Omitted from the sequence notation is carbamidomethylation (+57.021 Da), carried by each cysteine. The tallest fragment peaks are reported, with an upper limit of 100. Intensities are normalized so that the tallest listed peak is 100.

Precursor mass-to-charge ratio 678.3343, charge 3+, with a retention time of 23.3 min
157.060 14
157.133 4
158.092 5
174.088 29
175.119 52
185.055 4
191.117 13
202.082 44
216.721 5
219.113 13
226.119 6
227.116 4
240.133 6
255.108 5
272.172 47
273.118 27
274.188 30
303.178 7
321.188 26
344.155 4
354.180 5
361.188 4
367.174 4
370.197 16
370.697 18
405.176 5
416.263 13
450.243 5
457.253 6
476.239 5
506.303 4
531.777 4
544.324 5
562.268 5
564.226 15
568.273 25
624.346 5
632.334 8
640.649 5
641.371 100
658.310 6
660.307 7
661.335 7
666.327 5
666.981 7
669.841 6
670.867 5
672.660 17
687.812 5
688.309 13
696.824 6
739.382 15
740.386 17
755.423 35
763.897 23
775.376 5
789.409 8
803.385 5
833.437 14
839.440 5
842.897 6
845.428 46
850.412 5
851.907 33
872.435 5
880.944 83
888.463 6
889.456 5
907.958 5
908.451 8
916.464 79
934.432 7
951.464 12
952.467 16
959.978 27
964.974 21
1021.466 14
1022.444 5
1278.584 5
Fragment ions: 158.092 is y1-NH3, 174.088 is a2, 175.119 is y1, 185.055 is b2-NH3, 202.082 is b2, 226.119 is internal-PQ, 255.108 is b3-H2O, 273.118 is b3, 303.178 is y2, 321.188 is y5++, 344.155 is b4, 416.263 is y3, 544.324 is y4, 624.346 is y5-NH3, 641.371 is y5, 670.867 is y11++, 672.660 is precursor-NH3+++, 687.812 is b12-H2O++, 688.309 is b12-NH3++, 696.824 is b12++, 755.423 is y6, 763.897 is y12++, 845.428 is y13++, 872.435 is y14-NH3++, 880.944 is y14++, 907.958 is y15-NH3++, 916.464 is y15++, 951.464 is y16-NH3++, 959.978 is y16++, 1021.466 is b9, 1278.584 is b11
ID: NSAAYWRGDEKNPQLQR, 99%
PTMs: none | Chemical formula: C87H133N29O28 | Calculated mass: 2031.9875 Da | Explained intensity: 59% | Protein: Threonine--tRNA ligase (thrS, Q0RTX6) | Residues: 220-236 | Species: Frankia alni | Observed mass: 2031.981 Da

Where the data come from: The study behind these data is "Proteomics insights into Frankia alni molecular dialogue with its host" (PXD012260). Derived from Frankia alni ACN14a. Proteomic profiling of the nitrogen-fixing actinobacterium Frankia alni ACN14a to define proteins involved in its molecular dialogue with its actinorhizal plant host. Experimental condition: strain: ACN14a. The peptides come from proteins digested with trypsin. The mass spectrometer used for acquisition was Q Exactive.